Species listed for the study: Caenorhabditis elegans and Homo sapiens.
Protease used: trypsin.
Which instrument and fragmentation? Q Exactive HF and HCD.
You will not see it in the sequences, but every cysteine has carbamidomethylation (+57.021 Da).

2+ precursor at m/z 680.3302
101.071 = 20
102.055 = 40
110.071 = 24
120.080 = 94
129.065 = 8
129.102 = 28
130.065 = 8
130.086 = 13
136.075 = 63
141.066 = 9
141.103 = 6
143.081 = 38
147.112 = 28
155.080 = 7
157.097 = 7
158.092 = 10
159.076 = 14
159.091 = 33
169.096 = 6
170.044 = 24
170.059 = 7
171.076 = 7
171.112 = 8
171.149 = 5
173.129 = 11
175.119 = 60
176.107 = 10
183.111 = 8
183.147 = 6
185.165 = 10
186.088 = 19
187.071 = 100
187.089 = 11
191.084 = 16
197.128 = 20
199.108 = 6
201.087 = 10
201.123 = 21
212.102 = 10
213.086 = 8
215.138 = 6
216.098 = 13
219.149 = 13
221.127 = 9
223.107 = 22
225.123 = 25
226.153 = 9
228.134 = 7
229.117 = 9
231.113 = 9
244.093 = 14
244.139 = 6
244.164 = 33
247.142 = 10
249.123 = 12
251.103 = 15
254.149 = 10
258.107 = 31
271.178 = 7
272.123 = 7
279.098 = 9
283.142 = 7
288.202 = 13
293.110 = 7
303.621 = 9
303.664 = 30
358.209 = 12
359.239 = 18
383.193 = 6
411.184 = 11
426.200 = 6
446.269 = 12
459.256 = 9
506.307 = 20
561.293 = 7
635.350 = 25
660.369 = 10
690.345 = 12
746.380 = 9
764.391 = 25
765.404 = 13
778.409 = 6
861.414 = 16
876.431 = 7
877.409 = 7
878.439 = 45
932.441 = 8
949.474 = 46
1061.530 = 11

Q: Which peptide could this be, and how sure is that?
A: {"[Gln->pyro-Glu]-QLGEANEEFALR": "99%"}

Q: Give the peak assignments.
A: 101.071 Imm-Q; 102.055 Imm-E; 120.080 Imm-F; 158.092 y1-NH3; 175.119 y1; 197.128 a2; 225.123 b2; 254.149 a3; 258.107 int GEA; 271.178 y2-NH3; 288.202 y2; 359.239 y3; 383.193 a4; 411.184 b4; 506.307 y4; 635.350 y5; 746.380 y6-H2O; 764.391 y6; 861.414 y7-NH3; 878.439 y7; 932.441 y8-NH3; 949.474 y8

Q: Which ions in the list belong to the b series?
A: b2 and b4.

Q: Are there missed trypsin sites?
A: No site was missed.

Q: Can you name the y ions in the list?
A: y1, y2, y3, y4, y5, y6, y7 and y8.

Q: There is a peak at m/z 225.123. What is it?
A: The peak at m/z 225.123 comes from b2, that is, the first 2 residues (QL), charge 1+.